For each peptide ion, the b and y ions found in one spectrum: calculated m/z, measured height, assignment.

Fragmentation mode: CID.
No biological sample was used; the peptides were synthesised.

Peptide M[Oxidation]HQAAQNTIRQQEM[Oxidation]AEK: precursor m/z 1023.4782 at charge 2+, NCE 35
285.1016 1 "b2"
347.1925 2 "y3"
413.1602 6 "b3"
484.1973 4 "b4"
494.2279 11 "y4"
555.2344 4 "b5"
623.2705 6 "y5"
625.3139 2 "y10²⁺"
683.2930 5 "b6"
751.3291 6 "y6"
776.8679 6 "b13²⁺"
781.8832 2 "y13²⁺"
797.3359 4 "b7"
817.4017 4 "y14²⁺"
850.3856 3 "b14²⁺"
879.3876 9 "y7"
881.4310 12 "y15²⁺"
898.3836 1 "b8"
949.9605 2 "y16²⁺"
950.4254 100 "b16²⁺"
1011.4677 9 "b9"
1035.4888 12 "y8"
1148.5729 2 "y9"
1167.5687 10 "b10"
1249.6205 6 "y10"
1295.6273 12 "b11"
1363.6635 11 "y11"
1423.6859 11 "b12"
1491.7220 4 "y12"
1552.7285 21 "b13"
1562.7592 7 "y13"
1633.7963 4 "y14"
1699.7639 2 "b14"
1761.8549 5 "y15"

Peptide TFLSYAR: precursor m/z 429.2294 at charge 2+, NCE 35
175.1190 1 "y1"
246.1561 1 "y2"
248.6293 1 "y4²⁺"
249.1234 45 "b2"
305.1714 2 "y5²⁺"
362.2074 13 "b3"
378.7056 1 "y6²⁺"
409.2194 6 "y3"
449.2395 3 "b4"
496.2514 30 "y4"
609.3355 100 "y5"
612.3028 1 "b5"
683.3399 1 "b6"
756.4039 1 "y6"

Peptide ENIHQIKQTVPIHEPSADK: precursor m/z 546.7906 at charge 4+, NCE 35
167.0921 1 "y3²⁺"
244.0928 7 "b2"
259.1345 6 "y5²⁺"
262.1397 4 "y2"
288.4960 2 "b7³⁺"
299.4872 3 "y8³⁺"
323.6558 1 "y6²⁺"
331.1822 3 "b8³⁺"
331.8382 3 "y9³⁺"
333.1768 4 "y3"
357.1768 3 "b3"
368.1928 1 "b6²⁺"
392.1852 36 "y7²⁺"
398.5435 4 "y11³⁺"
420.2089 5 "y4"
430.2385 4 "b11³⁺"
432.2403 5 "b7²⁺"
441.2297 9 "y12³⁺"
467.9331 5 "b12³⁺"
483.9281 18 "y13³⁺"
494.2358 10 "b4"
496.2696 7 "b8²⁺"
497.2536 54 "y9²⁺"
513.6194 26 "b13³⁺"
517.2617 100 "y5"
521.6227 20 "y14³⁺"
546.7878 1 "y10²⁺"
546.7935 1 "b9²⁺"
556.6337 14 "b14³⁺"
564.3090 25 "y15³⁺"
596.3276 13 "b10²⁺"
597.3117 16 "y11²⁺"
609.9952 40 "y16³⁺"
617.9952 9 "b16³⁺"
622.2944 8 "b5"
641.6743 11 "b17³⁺"
644.8541 14 "b11²⁺"
646.3043 37 "y6"
647.6899 44 "y17³⁺"
661.3409 29 "y12²⁺"
680.0166 29 "b18³⁺"
685.7042 14 "y18³⁺"
701.3961 12 "b12²⁺"
725.3884 8 "y13²⁺"
735.3784 10 "b6"
769.9255 5 "b13²⁺"
783.3632 17 "y7"
834.4468 2 "b14²⁺"
863.4734 3 "b7"
896.4472 2 "y8"
914.4892 1 "y16²⁺"
926.4892 1 "b16²⁺"
991.5320 1 "b8"
993.5000 8 "y9"
1019.5212 1 "b18²⁺"
1092.5684 1 "y10"
1092.5796 1 "b9"
1191.6481 1 "b10"
1193.6161 1 "y11"